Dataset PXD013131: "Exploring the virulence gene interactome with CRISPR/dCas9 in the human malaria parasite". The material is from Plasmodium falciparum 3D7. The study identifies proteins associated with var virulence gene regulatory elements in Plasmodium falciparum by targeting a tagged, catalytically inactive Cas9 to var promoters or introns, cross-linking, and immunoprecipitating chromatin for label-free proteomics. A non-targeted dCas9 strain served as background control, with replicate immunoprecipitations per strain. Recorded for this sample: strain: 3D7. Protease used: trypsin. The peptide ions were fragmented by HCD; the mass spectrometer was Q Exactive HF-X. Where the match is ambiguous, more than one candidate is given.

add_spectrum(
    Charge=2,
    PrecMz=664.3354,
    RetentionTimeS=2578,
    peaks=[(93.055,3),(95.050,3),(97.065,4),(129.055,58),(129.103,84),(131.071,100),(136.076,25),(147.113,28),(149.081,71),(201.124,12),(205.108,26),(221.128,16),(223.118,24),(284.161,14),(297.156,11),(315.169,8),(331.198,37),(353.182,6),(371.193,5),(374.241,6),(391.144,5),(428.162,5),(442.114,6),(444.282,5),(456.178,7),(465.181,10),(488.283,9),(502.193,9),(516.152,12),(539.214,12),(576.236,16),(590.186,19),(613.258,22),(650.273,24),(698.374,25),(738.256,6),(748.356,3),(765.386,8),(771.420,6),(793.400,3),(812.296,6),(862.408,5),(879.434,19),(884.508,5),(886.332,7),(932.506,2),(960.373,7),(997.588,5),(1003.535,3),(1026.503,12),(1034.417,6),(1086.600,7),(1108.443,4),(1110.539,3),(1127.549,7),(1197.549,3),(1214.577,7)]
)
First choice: ISTFNNYNNLK 99%
Elemental formula: C59H90N16O19
Theoretical neutral mass: 1326.6568 Da
Mass error: -0.4 ppm
Cleavages seen: 8 of 10
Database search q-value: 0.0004
Protein: ATP-dependent RNA helicase DRS1, putative (PF3D7_1251500, A0A144A382)
Peak labels: 147.113 = y1; 374.241 = y3; 488.283 = y4; 765.386 = y6; 879.434 = y7; 1026.503 = y8; 1127.549 = y9; 1214.577 = y10; 201.124 = b2; 129.103 = y1-H2O; 862.408 = y7-NH3; 1197.549 = y10-NH3; 284.161 = b3-H2O; 136.076 = Imm-Y